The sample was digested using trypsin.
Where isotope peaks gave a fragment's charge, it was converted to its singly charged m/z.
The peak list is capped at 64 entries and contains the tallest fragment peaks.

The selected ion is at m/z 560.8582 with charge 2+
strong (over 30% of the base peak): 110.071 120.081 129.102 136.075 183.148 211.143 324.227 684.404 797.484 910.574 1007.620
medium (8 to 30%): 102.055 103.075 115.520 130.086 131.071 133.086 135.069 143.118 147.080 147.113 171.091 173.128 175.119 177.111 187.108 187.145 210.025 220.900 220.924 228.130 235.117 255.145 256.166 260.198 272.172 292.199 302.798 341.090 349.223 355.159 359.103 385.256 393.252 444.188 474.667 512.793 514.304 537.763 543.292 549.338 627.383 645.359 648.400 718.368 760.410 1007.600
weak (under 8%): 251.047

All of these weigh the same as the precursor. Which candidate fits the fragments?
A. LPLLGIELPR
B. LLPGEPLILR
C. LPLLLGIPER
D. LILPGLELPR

Choice A, LPLLGIELPR.

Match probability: 0.99
Marked peaks:
ion	m/z
Imm-E	102.055
y_1	175.119
a_2	183.148
b_2	211.143
y_2-NH3	255.145
y_2	272.172
b_3	324.227
y_3	385.256
y_4	514.304
y_5	627.383
y_6	684.404
y_7	797.484
y_8	910.574
y_9	1007.620